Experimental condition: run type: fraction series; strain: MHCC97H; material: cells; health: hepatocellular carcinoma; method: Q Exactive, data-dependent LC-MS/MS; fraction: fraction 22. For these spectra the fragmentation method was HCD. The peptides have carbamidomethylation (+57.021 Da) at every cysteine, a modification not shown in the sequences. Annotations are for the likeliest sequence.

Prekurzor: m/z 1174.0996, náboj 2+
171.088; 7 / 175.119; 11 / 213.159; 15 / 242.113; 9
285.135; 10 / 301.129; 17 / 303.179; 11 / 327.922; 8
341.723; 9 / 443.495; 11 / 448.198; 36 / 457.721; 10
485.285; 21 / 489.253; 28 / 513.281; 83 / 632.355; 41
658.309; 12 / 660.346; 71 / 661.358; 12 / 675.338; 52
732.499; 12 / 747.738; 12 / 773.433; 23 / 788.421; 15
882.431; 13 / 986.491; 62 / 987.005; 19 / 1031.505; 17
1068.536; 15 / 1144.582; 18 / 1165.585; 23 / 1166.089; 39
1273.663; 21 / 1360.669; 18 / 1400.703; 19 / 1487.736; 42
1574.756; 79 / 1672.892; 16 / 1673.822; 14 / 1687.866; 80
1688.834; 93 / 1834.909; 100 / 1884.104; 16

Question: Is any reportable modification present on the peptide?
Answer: No reportable modification.

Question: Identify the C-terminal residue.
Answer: The residue is arginine (R).

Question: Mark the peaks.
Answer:
175.119  y1 +R
303.179  y2 +Q
489.253  y3 +W
675.338  y4 +W
788.421  y5 +I
1031.505  y7 +EN
1144.582  y8 +L
1400.703  y10 +QQ
1487.736  y11 +S
1574.756  y12 +S
1687.866  y13 +L
1834.909  y14 +F
986.491  y15^2 +H
213.159  b2 +VL
513.281  b4 +YH
660.346  b5 +F
773.433  b6 +L
1672.892  b14
658.309  y4-17
485.285  a4
632.355  a5
1165.585  p-17^2
285.135  int(HF)
301.129  int(YH)
448.198  int(YHF)
1166.089  p-17^2 M+1

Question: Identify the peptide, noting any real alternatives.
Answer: VLYHFLSSQQLENIWWQR [firm]

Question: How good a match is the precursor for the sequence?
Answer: Since the calculated m/z is 1174.1027, the error works out to -2.7 ppm.

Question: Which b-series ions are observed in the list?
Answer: b2, b4, b5, b6 and b14.

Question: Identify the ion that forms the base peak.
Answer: m/z 1834.909 is identified as y14, representing the last 14 residues (FLSSQQLENIWWQR), charge 1+.